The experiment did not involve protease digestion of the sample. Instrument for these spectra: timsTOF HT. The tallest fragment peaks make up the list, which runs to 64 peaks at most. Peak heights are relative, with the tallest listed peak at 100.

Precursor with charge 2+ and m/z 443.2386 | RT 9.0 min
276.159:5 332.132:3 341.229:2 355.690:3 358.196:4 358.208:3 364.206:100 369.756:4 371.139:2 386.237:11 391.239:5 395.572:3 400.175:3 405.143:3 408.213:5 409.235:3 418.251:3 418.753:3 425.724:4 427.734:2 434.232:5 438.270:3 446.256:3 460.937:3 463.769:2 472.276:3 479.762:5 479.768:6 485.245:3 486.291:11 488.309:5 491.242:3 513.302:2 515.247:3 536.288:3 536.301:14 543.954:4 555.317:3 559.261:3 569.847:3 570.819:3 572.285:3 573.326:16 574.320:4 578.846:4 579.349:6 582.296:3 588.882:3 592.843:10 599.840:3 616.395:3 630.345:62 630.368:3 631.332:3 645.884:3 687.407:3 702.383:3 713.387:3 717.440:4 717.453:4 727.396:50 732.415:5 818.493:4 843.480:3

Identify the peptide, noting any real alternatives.
ASPGSPLEK
How sure: 99%

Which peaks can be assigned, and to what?
y(2) at 276.159; y(7)-NH3++ at 355.690; y(7)++ at 364.206; b(5) at 400.175; p-H2O++ at 434.232; y(4) at 486.291; y(5)-H2O at 555.317; y(5) at 573.326; y(6) at 630.345; y(7) at 727.396

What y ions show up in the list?
y2, y4, y5, y6 and y7.

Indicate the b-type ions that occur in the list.
b5.

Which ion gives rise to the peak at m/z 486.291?
You are looking at y(4) at m/z 486.291, which corresponds to the last 4 residues (PLEK), charge 1+.

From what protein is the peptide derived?
Hydroxymethylglutaryl-CoA synthase, mitochondrial (Hmgcs2, P54869), residues 429 to 437.